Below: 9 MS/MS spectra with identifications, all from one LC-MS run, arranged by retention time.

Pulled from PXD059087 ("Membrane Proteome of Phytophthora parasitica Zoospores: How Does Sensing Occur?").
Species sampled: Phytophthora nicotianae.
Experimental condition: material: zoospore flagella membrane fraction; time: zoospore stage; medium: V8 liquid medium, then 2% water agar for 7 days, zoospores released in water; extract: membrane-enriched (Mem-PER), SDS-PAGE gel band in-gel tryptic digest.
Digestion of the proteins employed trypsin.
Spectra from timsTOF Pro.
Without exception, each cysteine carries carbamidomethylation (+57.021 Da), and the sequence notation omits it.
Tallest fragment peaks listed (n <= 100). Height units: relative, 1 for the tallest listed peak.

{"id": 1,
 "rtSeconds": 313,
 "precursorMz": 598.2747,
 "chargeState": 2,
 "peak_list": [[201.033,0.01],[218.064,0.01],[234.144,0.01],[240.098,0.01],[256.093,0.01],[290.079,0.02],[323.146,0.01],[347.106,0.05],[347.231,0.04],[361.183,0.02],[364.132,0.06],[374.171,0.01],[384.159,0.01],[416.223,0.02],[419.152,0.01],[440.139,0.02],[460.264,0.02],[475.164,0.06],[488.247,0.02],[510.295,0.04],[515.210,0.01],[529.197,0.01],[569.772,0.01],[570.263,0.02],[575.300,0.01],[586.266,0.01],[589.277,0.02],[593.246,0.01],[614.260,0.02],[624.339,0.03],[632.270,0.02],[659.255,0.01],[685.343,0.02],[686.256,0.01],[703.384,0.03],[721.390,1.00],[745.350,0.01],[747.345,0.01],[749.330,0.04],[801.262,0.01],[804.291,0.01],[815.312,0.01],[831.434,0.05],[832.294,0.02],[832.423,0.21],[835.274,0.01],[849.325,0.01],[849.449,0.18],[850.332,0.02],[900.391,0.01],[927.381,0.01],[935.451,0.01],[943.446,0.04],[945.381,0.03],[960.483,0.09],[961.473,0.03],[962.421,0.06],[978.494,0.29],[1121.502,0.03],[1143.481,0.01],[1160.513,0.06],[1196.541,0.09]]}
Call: GCEQPNYISK
Confidence: 99%
Matched peaks: 234.144 -> y2, 347.231 -> y3, 510.295 -> y4, 624.339 -> y5, 721.390 -> y6, 849.449 -> y7, 978.494 -> y8, 569.772 -> y9^2, 218.064 -> b2, 347.106 -> b3, 475.164 -> b4, 686.256 -> b6, 849.325 -> b7, 962.421 -> b8, 703.384 -> y6-18, 831.434 -> y7-18, 832.423 -> y7-17, 416.223 -> y7-18^2, 960.483 -> y8-18, 961.473 -> y8-17, 1121.502 -> y9-17, 832.294 -> b7-17, 945.381 -> b8-17, 589.277 -> parent-18^2

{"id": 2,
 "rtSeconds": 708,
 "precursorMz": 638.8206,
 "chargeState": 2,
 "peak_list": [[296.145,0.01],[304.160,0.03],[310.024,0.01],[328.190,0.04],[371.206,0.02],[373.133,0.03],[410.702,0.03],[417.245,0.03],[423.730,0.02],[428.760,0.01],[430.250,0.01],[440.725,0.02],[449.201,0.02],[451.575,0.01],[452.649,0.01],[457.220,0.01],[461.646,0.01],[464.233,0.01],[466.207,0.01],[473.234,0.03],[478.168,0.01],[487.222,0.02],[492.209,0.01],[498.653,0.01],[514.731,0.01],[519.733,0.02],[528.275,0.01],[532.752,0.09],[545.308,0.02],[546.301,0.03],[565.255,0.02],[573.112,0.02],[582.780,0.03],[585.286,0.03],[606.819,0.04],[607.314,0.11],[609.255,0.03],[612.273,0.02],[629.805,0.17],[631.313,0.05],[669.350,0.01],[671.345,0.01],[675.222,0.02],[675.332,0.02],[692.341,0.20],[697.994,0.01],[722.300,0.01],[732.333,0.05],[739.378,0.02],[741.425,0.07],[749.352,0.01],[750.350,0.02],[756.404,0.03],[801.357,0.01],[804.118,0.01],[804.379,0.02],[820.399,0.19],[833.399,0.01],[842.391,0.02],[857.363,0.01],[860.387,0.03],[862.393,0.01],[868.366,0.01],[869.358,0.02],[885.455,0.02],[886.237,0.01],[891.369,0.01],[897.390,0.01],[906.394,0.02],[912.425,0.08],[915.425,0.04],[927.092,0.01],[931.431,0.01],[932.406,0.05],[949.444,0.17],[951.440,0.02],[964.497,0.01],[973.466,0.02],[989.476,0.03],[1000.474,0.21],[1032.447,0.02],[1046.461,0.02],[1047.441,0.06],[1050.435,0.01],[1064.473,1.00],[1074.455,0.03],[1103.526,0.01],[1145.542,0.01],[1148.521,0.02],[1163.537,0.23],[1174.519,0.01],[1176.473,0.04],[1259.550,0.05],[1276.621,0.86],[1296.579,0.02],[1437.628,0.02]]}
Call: IVDEQM[Oxidation]QLER
Confidence: 99%
Matched peaks: 304.160 -> y2, 417.245 -> y3, 545.308 -> y4, 692.341 -> y5, 820.399 -> y6, 410.702 -> y6^2, 949.444 -> y7, 1064.473 -> y8, 1163.537 -> y9, 328.190 -> b3, 585.286 -> b5, 732.333 -> b6, 860.387 -> b7, 973.466 -> b8, 528.275 -> y4-17, 756.404 -> y6-64, 931.431 -> y7-18, 932.406 -> y7-17, 1000.474 -> y8-64, 1046.461 -> y8-18, 1047.441 -> y8-17, 1145.542 -> y9-18, 606.819 -> parent-64^2, 629.805 -> parent-18^2, 1276.621 -> parent, 373.133 -> internal DEQ

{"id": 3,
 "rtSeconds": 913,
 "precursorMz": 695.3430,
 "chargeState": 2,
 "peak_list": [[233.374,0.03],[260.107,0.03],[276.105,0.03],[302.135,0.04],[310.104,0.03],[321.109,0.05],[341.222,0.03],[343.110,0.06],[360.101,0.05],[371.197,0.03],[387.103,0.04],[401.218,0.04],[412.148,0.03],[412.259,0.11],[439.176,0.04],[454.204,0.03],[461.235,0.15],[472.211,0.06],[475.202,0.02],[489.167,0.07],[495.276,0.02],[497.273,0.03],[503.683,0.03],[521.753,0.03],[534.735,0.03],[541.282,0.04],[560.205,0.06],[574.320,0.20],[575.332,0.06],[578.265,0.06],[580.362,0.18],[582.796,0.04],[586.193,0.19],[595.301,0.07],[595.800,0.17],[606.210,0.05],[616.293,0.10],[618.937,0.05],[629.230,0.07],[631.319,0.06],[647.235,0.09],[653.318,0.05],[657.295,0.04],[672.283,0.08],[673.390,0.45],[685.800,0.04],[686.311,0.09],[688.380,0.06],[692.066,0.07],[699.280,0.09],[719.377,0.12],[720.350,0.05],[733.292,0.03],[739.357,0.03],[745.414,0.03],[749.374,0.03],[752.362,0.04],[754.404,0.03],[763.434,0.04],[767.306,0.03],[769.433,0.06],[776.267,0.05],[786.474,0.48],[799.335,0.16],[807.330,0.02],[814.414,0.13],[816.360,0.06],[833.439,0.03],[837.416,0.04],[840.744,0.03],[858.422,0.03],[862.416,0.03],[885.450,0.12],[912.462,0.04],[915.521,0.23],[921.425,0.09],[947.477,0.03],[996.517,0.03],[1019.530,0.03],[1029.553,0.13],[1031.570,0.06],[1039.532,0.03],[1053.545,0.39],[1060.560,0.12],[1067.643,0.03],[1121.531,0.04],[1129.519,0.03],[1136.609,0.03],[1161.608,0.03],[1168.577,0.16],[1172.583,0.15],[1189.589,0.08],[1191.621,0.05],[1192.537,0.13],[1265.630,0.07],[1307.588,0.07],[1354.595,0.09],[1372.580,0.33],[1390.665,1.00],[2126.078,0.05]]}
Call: EACNEIVIQGEK
Confidence: 99%
Matched peaks: 461.235 -> y4, 574.320 -> y5, 673.390 -> y6, 786.474 -> y7, 915.521 -> y8, 1029.553 -> y9, 1189.589 -> y10, 595.301 -> y10^2, 816.360 -> b7, 1172.583 -> y10-17, 343.110 -> b3-18, 586.193 -> b5-18, 699.280 -> b6-18, 799.335 -> b7-17, 341.222 -> internal VIQ

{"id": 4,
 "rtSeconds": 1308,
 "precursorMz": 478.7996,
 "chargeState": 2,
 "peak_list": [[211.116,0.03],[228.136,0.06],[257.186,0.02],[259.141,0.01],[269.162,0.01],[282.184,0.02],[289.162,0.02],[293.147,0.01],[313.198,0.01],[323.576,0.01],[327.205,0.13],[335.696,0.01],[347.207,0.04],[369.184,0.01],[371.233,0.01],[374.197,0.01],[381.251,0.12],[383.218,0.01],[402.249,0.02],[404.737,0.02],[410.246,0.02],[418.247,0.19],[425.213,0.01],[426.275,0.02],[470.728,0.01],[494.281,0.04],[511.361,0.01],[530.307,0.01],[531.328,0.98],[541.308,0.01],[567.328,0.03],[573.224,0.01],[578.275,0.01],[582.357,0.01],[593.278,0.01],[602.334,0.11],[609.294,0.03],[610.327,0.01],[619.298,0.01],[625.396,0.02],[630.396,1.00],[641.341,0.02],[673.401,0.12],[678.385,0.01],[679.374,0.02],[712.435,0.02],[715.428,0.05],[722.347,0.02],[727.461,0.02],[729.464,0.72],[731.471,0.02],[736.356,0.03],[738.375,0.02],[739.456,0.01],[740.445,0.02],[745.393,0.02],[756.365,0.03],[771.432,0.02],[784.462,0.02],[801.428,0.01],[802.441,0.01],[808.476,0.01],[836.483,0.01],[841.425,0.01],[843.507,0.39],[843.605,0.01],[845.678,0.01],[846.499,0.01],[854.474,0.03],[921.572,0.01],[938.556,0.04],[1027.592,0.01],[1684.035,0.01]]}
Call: LNVVLAATR
Confidence: 99%
Matched peaks: 347.207 -> y3, 418.247 -> y4, 531.328 -> y5, 630.396 -> y6, 729.464 -> y7, 843.507 -> y8, 228.136 -> b2, 327.205 -> b3, 426.275 -> b4, 259.141 -> y2-17, 712.435 -> y7-17

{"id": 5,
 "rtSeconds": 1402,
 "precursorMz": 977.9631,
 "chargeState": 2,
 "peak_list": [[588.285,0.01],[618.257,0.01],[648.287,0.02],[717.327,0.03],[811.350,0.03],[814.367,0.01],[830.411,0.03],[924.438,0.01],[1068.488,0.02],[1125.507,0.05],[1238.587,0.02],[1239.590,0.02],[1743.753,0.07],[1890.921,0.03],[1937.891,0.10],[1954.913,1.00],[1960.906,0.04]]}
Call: VINNM[Oxidation]EIGGSLYDEEGAK
Confidence: 90%
Matched peaks: 648.287 -> y6, 811.350 -> y7, 924.438 -> y8, 1068.488 -> y10, 1125.507 -> y11, 1238.587 -> y12, 588.285 -> b5, 717.327 -> b6, 830.411 -> b7, 1954.913 -> parent, 1239.590 -> y12 13C

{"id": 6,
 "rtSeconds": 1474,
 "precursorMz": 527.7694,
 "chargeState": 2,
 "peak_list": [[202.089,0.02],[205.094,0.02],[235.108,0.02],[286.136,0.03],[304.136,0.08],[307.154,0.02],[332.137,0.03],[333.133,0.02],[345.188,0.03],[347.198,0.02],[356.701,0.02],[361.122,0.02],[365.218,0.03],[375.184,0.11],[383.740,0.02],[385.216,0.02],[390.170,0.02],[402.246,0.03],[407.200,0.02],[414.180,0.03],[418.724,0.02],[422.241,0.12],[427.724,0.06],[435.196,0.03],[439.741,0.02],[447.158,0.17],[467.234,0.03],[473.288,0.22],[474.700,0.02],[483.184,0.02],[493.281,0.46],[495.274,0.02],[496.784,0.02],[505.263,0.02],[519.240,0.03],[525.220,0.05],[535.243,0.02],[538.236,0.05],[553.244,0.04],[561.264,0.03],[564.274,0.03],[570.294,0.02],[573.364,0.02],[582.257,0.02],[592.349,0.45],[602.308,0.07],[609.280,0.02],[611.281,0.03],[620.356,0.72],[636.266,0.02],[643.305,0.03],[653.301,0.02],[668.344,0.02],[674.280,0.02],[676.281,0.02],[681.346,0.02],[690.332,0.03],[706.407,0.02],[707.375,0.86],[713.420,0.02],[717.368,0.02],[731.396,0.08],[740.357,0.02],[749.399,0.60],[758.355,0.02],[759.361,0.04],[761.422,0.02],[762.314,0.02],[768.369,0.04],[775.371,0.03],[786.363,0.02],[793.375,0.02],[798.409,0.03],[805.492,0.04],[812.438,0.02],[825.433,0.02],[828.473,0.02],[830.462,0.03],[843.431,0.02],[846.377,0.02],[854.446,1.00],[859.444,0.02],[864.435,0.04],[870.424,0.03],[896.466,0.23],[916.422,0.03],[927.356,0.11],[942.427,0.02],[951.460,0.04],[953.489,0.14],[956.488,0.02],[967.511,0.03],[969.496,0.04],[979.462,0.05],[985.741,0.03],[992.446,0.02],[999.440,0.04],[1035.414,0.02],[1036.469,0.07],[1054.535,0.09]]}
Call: TGFEFAVQR
Confidence: 99%
Matched peaks: 402.246 -> y3, 473.288 -> y4, 620.356 -> y5, 749.399 -> y6, 896.466 -> y7, 953.489 -> y8, 435.196 -> b4, 582.257 -> b5, 653.301 -> b6, 385.216 -> y3-17, 731.396 -> y6-18, 439.741 -> y7-18^2, 1054.535 -> parent
Another precursor seems to contribute: SNFDVAGFAK (2+), giving 365.218 -> y3, 422.241 -> y4, 493.281 -> y5, 592.349 -> y6, 707.375 -> y7, 854.446 -> y8

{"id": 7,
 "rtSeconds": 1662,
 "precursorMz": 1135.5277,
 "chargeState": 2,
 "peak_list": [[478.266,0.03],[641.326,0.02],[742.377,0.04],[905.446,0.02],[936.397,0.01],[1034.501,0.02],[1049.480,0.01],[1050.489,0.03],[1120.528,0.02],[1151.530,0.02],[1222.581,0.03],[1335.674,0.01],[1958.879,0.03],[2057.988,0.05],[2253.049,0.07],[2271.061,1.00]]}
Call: NVVYTDDEITSQYTYTTTR
Confidence: 90%
Matched peaks: 478.266 -> y4, 641.326 -> y5, 742.377 -> y6, 905.446 -> y7, 1120.528 -> y9, 936.397 -> b8, 1049.480 -> b9

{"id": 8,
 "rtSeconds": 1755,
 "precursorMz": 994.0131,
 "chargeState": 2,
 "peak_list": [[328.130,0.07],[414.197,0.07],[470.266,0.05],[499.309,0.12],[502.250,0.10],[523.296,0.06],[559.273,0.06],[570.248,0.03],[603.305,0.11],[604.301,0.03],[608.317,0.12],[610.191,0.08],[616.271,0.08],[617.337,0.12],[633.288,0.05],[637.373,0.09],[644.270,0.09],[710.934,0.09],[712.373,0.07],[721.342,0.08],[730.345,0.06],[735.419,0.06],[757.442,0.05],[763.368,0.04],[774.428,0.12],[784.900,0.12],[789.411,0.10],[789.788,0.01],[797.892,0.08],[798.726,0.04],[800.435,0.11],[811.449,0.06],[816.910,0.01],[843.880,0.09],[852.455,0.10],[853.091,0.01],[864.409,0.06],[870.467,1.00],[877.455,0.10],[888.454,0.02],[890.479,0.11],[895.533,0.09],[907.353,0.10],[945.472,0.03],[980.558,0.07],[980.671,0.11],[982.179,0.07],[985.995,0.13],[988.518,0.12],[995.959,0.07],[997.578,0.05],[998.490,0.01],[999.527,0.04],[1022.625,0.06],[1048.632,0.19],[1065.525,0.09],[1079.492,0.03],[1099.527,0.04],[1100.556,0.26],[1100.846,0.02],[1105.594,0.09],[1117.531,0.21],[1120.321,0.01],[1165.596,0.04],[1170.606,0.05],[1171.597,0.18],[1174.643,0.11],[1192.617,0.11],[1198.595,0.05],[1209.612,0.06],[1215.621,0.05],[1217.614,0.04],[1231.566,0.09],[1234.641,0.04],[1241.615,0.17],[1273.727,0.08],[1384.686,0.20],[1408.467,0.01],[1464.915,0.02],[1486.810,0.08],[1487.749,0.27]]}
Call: ILENFEAATQPGITPEEK
Confidence: 90%
Matched peaks: 502.250 -> y4, 603.305 -> y5, 870.467 -> y8, 1170.606 -> y11, 1241.615 -> y12, 470.266 -> b4, 617.337 -> b5, 888.454 -> b8, 1117.531 -> b10, 1384.686 -> b13, 852.455 -> y8-18, 1099.527 -> b10-18

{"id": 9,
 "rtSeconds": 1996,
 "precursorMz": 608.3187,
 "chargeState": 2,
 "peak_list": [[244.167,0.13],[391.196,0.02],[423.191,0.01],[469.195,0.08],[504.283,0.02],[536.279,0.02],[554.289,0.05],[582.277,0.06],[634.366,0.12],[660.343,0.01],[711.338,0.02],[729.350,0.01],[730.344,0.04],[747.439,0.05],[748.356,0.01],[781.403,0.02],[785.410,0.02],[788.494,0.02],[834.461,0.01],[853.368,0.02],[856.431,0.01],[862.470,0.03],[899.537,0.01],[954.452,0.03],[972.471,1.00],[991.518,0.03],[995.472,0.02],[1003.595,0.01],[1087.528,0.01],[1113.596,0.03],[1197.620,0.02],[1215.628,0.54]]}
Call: [Gln->pyro-Glu]-QLEDLFKDPK
Confidence: 99%
Matched peaks: 244.167 -> y2, 634.366 -> y5, 747.439 -> y6, 862.470 -> y7, 991.518 -> y8, 469.195 -> b4, 582.277 -> b5, 729.350 -> b6, 972.471 -> b8, 711.338 -> b6-18, 954.452 -> b8-18, 1215.628 -> parent, 391.196 -> internal FKD, 504.283 -> internal DLFK